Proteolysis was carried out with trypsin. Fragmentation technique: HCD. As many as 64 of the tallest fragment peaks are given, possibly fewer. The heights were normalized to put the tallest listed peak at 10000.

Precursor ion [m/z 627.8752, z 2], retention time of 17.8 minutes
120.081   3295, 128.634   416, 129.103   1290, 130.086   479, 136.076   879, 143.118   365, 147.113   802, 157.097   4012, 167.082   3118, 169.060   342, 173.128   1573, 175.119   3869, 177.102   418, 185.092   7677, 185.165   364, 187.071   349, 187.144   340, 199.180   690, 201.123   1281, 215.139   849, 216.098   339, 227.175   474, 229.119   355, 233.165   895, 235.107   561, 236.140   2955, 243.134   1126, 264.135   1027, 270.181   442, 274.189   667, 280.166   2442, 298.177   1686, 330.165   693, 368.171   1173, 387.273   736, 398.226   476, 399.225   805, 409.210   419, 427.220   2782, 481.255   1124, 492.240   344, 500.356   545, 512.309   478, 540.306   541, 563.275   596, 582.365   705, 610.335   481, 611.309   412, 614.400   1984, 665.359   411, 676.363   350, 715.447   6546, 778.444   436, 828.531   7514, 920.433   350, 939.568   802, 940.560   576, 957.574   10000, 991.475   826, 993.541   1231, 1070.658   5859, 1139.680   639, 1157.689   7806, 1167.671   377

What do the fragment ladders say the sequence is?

The precursor has m/z 627.8752 and charge 2+, which gives a neutral mass of 1253.736 Da.

y series, C-terminal end first, starting from the mass of water plus a proton (19.018):
y1 175.119: +156.101 = R
y2 274.189: +99.070 = V
y3 387.273: +113.084 = L/I
y4 500.356: +113.083 = L/I
y5 614.400: +114.044 = N
y6 715.447: +101.047 = T
y7 828.531: +113.084 = L/I
y8 957.574: +129.043 = E
y9 1070.658: +113.084 = L/I
y10 1157.689: +87.031 = S
MH+ - last y ion: 97.05 = P

b series, read from the N-terminus, beginning at a proton (1.007):
b2 185.092: +184.085 = possibly P + S
b3 298.177: +113.085 = L/I
b4 427.220: +129.043 = E
b5 540.306: +113.086 = L/I

Match = PSIELTNLLVR, mass (calc.) = 1253.734 Da. These steps cannot tell L from I.

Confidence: 0.99
Annotation: y1 at 175.119, y2 at 274.189, y3 at 387.273, y4 at 500.356, y5 at 614.400, y6 at 715.447, y7 at 828.531, y8 at 957.574, y9 at 1070.658, y10 at 1157.689, b2 at 185.092, b3 at 298.177, b4 at 427.220, b5 at 540.306, y8-H2O at 939.568, y10-H2O at 1139.680, b2-H2O at 167.082, b3-H2O at 280.166, b4-H2O at 409.210, a2 at 157.097, a3 at 270.181, a4 at 399.225, a5 at 512.309, internal SI-CO at 173.128, internal LT-CO at 187.144, internal LL-CO at 199.180, internal SI at 201.123, internal LT at 215.139, internal TN at 216.098, internal LL at 227.175, internal IE at 243.134, internal SIE at 330.165